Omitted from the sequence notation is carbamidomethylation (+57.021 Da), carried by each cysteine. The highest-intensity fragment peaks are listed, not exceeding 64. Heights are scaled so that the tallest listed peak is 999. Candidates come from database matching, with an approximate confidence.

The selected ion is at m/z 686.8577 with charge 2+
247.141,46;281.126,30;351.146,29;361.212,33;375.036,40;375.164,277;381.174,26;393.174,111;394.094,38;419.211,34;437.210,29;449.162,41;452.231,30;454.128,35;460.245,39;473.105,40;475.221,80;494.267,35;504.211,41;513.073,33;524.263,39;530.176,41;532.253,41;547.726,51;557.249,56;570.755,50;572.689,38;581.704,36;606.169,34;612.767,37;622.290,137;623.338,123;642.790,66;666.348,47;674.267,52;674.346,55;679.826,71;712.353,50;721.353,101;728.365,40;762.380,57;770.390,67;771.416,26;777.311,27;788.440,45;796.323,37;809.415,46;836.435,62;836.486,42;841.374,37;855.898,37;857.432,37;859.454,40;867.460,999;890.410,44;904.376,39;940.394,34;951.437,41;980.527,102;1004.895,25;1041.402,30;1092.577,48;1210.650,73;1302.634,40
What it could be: {"YTQIPFVYDVK": 0.99}
Calculated mass: 1371.7075 Da
Cleavages seen: 6 of 10
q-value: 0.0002
Precursor neutral mass: 1371.701 Da
Fragment annotation: 361.212 -> y3 +DVK, 524.263 -> y4 +Y, 623.338 -> y5 +V, 770.390 -> y6 +F, 867.460 -> y7 +P, 980.527 -> y8 +I, 393.174 -> b3 +YTQ, 375.164 -> b3-H2O, 721.353 -> internal-PFVYDV

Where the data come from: The sample analysed here came from Mus musculus. The sample: material: sperm from caudal epididymis; time: 8 weeks old; multiplexed genotypes: Tmem232 knockout and wild type. The digesting enzyme was trypsin. Recorded on timsTOF Pro. Processing: isotope clusters collapsed and converted to charge 1; other peaks left as measured.